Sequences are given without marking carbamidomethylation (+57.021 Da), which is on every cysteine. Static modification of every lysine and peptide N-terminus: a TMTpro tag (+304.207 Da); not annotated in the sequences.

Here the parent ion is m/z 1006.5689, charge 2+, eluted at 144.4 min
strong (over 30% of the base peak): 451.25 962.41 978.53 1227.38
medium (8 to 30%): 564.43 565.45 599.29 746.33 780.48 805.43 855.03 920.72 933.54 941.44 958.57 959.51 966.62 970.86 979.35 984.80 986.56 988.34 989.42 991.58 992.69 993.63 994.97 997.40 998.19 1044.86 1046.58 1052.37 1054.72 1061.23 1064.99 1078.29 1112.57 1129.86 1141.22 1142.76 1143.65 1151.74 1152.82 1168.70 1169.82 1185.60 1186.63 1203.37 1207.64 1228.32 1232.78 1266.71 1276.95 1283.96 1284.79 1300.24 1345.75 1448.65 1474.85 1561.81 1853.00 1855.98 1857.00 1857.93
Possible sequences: {"EANSVLQWLESK": 0.98}
Modified residues: only the fixed ones
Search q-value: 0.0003
Protein: Microtubule-actin cross-linking factor 1, isoforms 1/2/3/4/5 (MACF1, Q9UPN3)
Protein's organism: Homo sapiens
Order not fixed by the main ion series: E1-V5, L6-Q7
Labelled peaks: y1 = 451.25 | y4 = 780.48 | b5 = 805.43 | y5 = 966.62 | precursor-H2O++ = 997.40 | b7 = 1046.58 | y7 = 1207.64 | b8 = 1232.78 | b9 = 1345.75 | b10 = 1474.85 | b11 = 1561.81

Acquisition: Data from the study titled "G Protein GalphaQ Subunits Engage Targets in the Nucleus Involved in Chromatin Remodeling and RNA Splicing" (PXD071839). The origin of the sample is Homo sapiens. Conditions of this sample: strain: HEK293A; material: cells; extract: streptavidin pulldown of biotinylated proteins; multiplexed conditions: Galphaq(Q209L)-TurboID, Galphaq(wild type)-TurboID, TurboID-CaaX control. Enzymatic digestion was performed using trypsin. Measured on Orbitrap Fusion (CID). Fragment m/z values are accurate only to about 0.5.